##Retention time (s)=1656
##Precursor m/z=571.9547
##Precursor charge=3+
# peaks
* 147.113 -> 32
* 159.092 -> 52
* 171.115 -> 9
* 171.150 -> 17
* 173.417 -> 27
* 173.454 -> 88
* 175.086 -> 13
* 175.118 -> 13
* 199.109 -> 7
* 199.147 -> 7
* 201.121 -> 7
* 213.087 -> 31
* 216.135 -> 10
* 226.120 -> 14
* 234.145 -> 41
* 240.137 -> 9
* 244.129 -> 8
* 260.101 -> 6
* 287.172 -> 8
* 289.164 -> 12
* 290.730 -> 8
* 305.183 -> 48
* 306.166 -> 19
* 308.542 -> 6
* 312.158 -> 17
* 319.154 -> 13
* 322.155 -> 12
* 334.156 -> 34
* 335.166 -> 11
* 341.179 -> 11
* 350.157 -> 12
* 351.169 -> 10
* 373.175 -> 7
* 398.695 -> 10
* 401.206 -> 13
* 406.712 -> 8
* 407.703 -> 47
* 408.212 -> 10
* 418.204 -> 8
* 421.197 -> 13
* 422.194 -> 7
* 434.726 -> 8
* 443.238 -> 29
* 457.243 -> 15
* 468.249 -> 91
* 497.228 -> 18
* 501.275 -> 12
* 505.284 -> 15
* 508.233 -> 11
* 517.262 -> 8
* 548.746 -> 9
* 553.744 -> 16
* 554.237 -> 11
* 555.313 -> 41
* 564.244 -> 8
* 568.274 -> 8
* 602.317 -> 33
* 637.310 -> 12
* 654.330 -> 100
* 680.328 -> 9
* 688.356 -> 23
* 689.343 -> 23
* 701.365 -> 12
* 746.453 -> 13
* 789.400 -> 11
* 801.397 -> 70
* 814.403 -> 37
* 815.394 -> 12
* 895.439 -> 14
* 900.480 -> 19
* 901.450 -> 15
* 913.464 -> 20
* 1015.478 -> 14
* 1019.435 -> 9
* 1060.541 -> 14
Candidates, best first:
* DKKETPDVFWYASK, confident, 99%
Modifications: none | Theoretical neutral mass: 1712.8410 Da | Precursor mass error: +0.7 ppm | Intensity explained: 57% | Bonds covered: 11 of 13 | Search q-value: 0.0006 | Protein: Serine/threonine protein kinase (HMPREF0397_2114, D5RFX9) | Protein positions: 59-72 | Taxon: Fusobacterium nucleatum | Order not shown by the fragments: D1-K2, K3-E4
Identified fragments:
ion	m/z
y5	654.330
y4	468.249
y6	801.397
Imm-W	159.092
y3	305.183
b7²⁺	407.703
y2	234.145
b7	814.403
internal FW	334.156
b5	602.317
y1	147.113
internal PD	213.087
b8	913.464
y7	900.480
internal PDV	312.158
b8²⁺	457.243
b9	1060.541
b8-H2O	895.439
y8	1015.478
b2-H2O	226.120
y5-NH3²⁺	319.154
y6²⁺	401.206
y5-NH3	637.310
b4	501.275
b6-H2O²⁺	341.179
a2	216.135
b7-H2O²⁺	398.695
internal TP-CO	171.115
y3-H2O	287.172
b2	244.129
internal TP	199.109

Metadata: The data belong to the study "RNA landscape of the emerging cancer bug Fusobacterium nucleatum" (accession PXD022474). The specimen is from Fusobacterium nucleatum subsp. nucleatum ATCC 23726. Recorded for this sample: strain: ATCC 23726. Cleaved with trypsin. Recorded with HCD fragmentation (instrument: Orbitrap Fusion).